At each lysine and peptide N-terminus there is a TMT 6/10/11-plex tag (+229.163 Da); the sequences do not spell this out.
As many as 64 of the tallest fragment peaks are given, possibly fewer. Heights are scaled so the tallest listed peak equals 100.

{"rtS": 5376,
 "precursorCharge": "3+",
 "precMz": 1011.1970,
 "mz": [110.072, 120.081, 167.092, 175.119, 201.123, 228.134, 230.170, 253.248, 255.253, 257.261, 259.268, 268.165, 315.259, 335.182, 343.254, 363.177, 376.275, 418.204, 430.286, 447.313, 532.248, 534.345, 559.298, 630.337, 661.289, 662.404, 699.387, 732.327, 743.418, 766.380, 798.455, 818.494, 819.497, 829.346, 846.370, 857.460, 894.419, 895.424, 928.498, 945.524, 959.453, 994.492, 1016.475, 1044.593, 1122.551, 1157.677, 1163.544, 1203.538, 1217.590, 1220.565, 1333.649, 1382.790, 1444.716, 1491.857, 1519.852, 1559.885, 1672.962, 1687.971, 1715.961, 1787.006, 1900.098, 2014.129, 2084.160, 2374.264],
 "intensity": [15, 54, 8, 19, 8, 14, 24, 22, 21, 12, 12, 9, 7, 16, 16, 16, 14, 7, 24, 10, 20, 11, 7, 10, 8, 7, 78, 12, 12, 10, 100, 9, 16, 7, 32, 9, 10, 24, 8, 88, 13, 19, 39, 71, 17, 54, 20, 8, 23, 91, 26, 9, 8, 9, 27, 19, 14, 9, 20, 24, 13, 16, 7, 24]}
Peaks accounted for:
376.28: y_1 +K
447.31: y_2 +A
534.35: y_3 +S
662.40: y_4 +Q
818.49: y_6 +GV
894.42: b_5
430.29: y_2-NH3
120.08: F immonium
230.17: whole tag
Best match: WSFDEVQLSDVSLSDYIGVQSAK
Estimated probability: 90%
Also possible: none
Bond coverage: 6 of 22 | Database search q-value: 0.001 | Measured neutral mass: 3030.569 Da | Order taken from the database: W1-E5, V6-I17, G18-V19

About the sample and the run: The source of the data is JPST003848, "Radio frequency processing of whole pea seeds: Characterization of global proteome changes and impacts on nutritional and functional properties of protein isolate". The sample was taken from Lathyrus oleraceus subsp. oleraceus. Proteins were digested with trypsin. Acquisition was done on Q Exactive.